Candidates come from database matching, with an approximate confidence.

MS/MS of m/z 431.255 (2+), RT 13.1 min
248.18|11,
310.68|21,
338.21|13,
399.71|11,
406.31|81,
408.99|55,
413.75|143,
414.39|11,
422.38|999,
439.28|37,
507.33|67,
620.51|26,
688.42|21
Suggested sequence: QLLTGTTK, probability 0.99
Chemical formula: C37H68N10O13 | Intensity explained: 84% | Bonds covered: 4 of 7 | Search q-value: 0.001 | Neutral mass: 860.495 Da | Residues the ladder does not order: Q1-L2, G5-T6, T7-K8
Marked peaks: y2 (248.18) | y4 (406.31) | y5 (507.33) | y6 (620.51) | y6^2 (310.68) | b3-17 (338.21) | b4-17 (439.28) | prec-18^2 (422.38)

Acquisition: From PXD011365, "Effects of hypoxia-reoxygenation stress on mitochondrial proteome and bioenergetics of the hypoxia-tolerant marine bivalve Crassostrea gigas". Species sampled: Magallana gigas. Experimental condition: material: gill mitochondria. Proteins were proteolysed with trypsin. How were the ions fragmented? By CID. Fragment tolerance: 0.5 m/z.